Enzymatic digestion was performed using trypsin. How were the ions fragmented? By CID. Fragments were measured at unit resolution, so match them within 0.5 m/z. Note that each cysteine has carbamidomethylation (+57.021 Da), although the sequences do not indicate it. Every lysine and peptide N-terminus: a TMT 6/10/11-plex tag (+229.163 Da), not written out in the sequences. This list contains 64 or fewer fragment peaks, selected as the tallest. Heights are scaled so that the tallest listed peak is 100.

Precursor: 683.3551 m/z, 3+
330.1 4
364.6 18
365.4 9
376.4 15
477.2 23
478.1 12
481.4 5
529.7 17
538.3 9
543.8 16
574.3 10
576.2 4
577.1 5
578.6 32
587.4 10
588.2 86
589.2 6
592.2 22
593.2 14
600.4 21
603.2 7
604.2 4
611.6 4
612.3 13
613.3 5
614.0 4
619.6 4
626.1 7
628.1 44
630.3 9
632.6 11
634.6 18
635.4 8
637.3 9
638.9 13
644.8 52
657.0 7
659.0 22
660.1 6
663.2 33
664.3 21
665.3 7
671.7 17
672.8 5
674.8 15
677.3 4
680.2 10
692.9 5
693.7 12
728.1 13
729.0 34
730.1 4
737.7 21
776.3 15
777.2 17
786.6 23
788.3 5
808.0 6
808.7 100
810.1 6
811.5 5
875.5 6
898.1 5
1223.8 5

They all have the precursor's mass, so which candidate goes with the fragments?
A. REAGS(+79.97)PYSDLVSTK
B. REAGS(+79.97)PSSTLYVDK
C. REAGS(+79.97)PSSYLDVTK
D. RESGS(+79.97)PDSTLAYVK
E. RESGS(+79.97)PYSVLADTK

Selected: E, RESGS(+79.97)PYSVLADTK. Matched b and y ions: 8 for A, 5 for B, 6 for C, 5 for D and 15 for E.

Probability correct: 90%
Also possible: RES(+79.97)GSPYSVLADTK (5%)
Fragment annotation, assuming the first: 330.1 (b4++) | 364.6 (b5-H3PO4++) | 477.2 (y2) | 538.3 (b8-H3PO4++) | 543.8 (b7++) | 578.6 (b8-H2O++ or b8-NH3++) | 588.2 (b9-H3PO4++) | 592.2 (y3) | 612.3 (y9++) | 628.1 (b9-H2O++ or b9-NH3++) | 644.8 (b10-H3PO4++) | 663.2 (y4) | 674.8 (y11-H3PO4++) | 680.2 (b11-H3PO4++) | 693.7 (b10++) | 729.0 (b11++) | 737.7 (b12-H3PO4++) | 776.3 (y5) | 777.2 (b12-H2O++) | 786.6 (b12++) | 788.3 (b13-H3PO4++) | 875.5 (y6)